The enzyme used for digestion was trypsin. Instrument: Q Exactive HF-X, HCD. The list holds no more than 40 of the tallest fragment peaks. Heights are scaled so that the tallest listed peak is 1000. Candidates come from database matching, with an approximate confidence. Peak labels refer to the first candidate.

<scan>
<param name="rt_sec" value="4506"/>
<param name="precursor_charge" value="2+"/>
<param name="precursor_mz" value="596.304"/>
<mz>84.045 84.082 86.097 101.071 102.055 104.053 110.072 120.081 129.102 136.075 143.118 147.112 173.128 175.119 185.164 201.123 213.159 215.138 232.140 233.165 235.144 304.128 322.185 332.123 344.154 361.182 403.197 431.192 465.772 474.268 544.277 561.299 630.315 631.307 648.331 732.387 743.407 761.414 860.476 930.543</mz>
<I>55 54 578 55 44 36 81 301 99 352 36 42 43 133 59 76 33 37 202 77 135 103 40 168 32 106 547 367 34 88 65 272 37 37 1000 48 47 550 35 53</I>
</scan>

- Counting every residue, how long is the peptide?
  It has 11 residues.

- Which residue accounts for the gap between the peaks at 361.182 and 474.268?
  Between the peaks lies a gap of 113.086, matching leucine or isoleucine (L/I), for which the residue mass is 113.084.

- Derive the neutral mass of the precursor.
  1190.593 Da, where the mass equals 2 times (m/z − 1.00728).

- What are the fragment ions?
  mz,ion
175.119,y1
232.140,y2
361.182,y3
474.268,y4
561.299,y5
648.331,y6
761.414,y7
860.476,y8
332.123,b3
431.192,b4
544.277,b5
631.307,b6
344.154,y3-NH3
630.315,y6-H2O
743.407,y7-H2O
84.045,a1
304.128,a3
403.197,a4
173.128,int(LS-CO)
185.164,int(VL-CO)
201.123,int(LS)
213.159,int(VL)
86.097,immonium L/I
101.071,immonium Q
102.055,immonium E
136.075,immonium Y

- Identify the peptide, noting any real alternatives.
  [-17.0265]-QGYVLSSIEGR
Match probability: 0.99

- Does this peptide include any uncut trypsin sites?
  No, none.

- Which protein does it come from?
  Mitotic checkpoint protein BUB3 (BUB3, O43684), residues 192 to 202.

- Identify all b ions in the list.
  b3, b4, b5 and b6.

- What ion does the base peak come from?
  The signal at m/z 648.331 is annotated y6: the last 6 residues (SSIEGR), charge 1+.